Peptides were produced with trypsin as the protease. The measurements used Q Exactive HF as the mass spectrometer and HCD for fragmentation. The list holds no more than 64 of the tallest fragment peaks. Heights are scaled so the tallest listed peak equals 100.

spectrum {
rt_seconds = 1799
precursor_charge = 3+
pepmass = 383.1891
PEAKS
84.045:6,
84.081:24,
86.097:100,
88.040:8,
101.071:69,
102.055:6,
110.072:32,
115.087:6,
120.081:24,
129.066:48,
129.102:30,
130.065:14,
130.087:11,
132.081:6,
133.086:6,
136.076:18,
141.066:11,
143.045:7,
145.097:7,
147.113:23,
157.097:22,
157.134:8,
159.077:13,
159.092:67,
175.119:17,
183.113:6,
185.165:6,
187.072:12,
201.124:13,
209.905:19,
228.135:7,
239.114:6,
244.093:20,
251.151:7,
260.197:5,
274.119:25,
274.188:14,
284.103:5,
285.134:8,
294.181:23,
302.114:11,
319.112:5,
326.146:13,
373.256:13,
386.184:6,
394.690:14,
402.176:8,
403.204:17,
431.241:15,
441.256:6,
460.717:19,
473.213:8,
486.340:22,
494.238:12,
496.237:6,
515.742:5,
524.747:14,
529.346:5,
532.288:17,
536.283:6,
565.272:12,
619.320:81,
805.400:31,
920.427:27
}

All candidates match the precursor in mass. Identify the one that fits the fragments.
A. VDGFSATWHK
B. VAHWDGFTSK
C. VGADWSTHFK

C.

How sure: confident
Fragment ions: 147.11 is y(1); 294.18 is y(2); 431.24 is y(3); 532.29 is y(4); 619.32 is y(5); 805.40 is y(6); 403.20 is y(6)^2; 920.43 is y(7); 460.72 is y(7)^2; 496.24 is y(8)^2; 524.75 is y(9)^2; 157.10 is b(2); 228.14 is b(3); 130.09 is y(1)-17; 394.69 is y(6)-17^2; 515.74 is y(9)-18^2; 129.10 is a(2); 101.07 is internal GA-28; 129.07 is internal GA; 159.08 is internal AD-28; 187.07 is internal AD; 239.11 is internal TH; 244.09 is internal GAD; 274.12 is internal WS; 285.13 is internal HF; 302.11 is internal DW; 326.15 is internal STH; 386.18 is internal THF; 473.21 is internal STHF; 84.08 is K-17 immonium; 88.04 is D immonium; 110.07 is H immonium; 120.08 is F immonium; 159.09 is W immonium